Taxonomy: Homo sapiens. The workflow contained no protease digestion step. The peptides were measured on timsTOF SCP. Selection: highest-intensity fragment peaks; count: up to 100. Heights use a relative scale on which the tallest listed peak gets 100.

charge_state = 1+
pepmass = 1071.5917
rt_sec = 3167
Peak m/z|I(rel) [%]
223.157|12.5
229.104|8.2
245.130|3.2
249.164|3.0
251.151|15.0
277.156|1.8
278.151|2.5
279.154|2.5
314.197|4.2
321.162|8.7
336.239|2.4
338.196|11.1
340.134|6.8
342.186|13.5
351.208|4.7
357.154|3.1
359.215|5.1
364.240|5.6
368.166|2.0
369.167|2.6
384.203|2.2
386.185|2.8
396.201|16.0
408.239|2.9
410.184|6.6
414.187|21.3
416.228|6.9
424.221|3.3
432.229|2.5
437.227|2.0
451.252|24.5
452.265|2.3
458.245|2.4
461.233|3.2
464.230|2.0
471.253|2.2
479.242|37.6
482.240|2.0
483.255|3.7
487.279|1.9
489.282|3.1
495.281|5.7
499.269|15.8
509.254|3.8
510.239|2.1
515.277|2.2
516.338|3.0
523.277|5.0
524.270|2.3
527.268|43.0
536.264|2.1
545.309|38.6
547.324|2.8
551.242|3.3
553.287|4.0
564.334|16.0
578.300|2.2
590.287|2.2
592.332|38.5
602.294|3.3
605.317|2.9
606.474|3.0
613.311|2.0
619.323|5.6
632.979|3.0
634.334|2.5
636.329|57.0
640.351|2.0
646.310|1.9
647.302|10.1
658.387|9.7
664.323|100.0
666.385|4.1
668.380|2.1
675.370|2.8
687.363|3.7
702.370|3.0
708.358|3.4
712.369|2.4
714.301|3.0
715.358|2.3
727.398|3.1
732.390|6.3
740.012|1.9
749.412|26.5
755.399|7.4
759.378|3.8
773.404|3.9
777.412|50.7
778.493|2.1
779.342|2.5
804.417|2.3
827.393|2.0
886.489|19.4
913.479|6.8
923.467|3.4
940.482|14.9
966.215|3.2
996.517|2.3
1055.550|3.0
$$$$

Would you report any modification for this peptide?
No modifications to list.

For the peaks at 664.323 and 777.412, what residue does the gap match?
Taking the difference yields 113.089, in agreement with leucine or isoleucine (L/I), residue mass 113.084.

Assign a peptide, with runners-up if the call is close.
GQPMIHIYL 90%

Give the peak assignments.
664.323,b6
636.329,a6
777.412,b7
527.268,b5
545.309,y4
592.332,int PMIHI
479.242,int PMIH
749.412,a7
414.187,b4
886.489,y7
499.269,a5
940.482,b8
342.186,int PMI
647.302,b6-NH3
658.387,y5
755.399,int PMIHIY
495.281,int MIHI
364.240,int IHI
509.254,b5-H2O
759.378,b7-H2O
923.467,b8-NH3
408.239,y3
386.185,a4
510.239,b5-NH3
646.310,b6-H2O
277.156,y2-H2O

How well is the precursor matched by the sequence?
The expected m/z is 1071.5656, making the error +24.4 ppm.

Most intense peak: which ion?
That's b6 at m/z 664.323, in other words the first 6 residues (GQPMIH), charge 1+.

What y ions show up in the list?
y3, y4, y5 and y7.